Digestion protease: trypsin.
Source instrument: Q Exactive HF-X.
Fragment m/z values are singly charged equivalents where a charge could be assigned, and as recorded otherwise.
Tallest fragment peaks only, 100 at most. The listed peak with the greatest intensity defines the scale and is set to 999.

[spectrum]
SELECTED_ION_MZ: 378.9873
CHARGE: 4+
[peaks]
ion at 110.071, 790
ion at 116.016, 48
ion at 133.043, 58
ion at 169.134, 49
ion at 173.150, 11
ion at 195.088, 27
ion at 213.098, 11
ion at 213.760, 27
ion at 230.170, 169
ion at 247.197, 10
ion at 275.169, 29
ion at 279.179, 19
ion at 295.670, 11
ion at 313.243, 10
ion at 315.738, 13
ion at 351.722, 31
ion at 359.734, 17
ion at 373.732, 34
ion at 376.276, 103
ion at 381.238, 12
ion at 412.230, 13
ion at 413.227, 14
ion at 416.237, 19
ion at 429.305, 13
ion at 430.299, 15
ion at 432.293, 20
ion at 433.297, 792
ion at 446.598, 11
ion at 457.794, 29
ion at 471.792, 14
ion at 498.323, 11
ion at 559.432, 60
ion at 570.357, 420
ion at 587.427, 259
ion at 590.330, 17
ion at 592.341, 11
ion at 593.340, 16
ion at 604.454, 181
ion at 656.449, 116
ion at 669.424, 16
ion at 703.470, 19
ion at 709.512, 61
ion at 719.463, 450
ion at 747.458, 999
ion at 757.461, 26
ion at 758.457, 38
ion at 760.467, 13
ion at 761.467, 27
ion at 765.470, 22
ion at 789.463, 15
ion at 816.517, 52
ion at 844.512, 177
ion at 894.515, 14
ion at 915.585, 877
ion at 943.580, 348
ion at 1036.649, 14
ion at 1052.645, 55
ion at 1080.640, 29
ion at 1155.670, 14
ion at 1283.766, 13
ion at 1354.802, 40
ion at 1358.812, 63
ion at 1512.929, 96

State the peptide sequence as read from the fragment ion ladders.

The 4+ precursor ion, m/z 378.9873, has neutral mass 1511.920 Da.

y series from the C-terminal end, starting value H2O + H+ (19.018):
y1 376.276: +357.258 = K(+229.16)
y2 433.297: +57.021 = G
y3 570.357: +137.060 = H
y4 669.424: +99.067 = V
The last y ion falls 843.50 short of MH+, which corresponds to an unassigned stretch

From the N-terminus, the b series, with one proton (1.007) as its origin:
b1 587.427: +586.420 = K(+229.16) with the terminal +229.16
b2 747.458: +160.031 = C(+57.02)
b3 844.512: +97.054 = P
b4 943.580: +99.068 = V
b5 1080.640: +137.060 = H
Gap from the last b ion to MH+ - H2O: 414.28 = possibly G + K(+229.16)

Peptide matched to the spectrum: [TMT6plex]-K[TMT6plex]C[Carbamidomethyl]PVHGK[TMT6plex], computed mass 1511.921 Da.

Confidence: 0.99
Marked peaks:
* 376.28 = y1
* 433.30 = y2
* 570.36 = y3
* 669.42 = y4
* 587.43 = b1
* 747.46 = b2
* 844.51 = b3
* 943.58 = b4
* 1080.64 = b5
* 559.43 = a1
* 719.46 = a2
* 816.52 = a3
* 915.59 = a4
* 1052.65 = a5
* 1512.93 = prec
* 195.09 = internal HG
* 110.07 = imm(H)
* 133.04 = imm(C(cam))
* 230.17 = tag ion